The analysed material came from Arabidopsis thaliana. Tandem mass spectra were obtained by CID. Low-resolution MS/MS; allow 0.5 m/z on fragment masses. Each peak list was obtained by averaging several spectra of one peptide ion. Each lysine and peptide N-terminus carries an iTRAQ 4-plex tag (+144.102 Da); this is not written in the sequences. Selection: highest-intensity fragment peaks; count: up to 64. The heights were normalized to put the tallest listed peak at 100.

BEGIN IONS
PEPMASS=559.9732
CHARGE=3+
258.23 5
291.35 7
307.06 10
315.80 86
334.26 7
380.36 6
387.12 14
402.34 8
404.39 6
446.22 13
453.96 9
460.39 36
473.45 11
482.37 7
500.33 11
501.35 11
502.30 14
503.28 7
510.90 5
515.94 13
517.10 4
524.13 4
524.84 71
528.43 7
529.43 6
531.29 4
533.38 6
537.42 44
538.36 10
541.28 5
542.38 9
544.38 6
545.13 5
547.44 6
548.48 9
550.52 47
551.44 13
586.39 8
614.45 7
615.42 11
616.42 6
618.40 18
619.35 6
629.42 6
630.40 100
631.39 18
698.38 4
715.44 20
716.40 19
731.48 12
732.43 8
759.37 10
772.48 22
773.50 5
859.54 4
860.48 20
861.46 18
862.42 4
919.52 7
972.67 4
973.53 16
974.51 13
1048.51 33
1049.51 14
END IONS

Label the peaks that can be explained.
  291.35 y1+ +K
  533.38 y3+ +NQ
  630.40 y4+ +P
  315.80 y4++
  759.37 y5+ +E
  380.36 y5++
  453.96 y6++ +F
  482.37 y7++ +G
  258.23 b1+ +L
  586.39 b4+ +TNI
  715.44 b5+ +E
  772.48 b6+ +G
  387.12 b6++
  919.52 b7+ +F
  460.39 b7++
  1048.51 b8+ +E
  524.84 b8++
  402.34 y2-NH3+
  698.38 b5-NH3+
  515.94 b8-H2O++
  473.45 b3+ or y7-H2O++
  631.39 y4+ isotope
  773.50 b6+ isotope
  1049.51 b8+ isotope

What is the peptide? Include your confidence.
1. LTNIEGFEPNQK, 0.99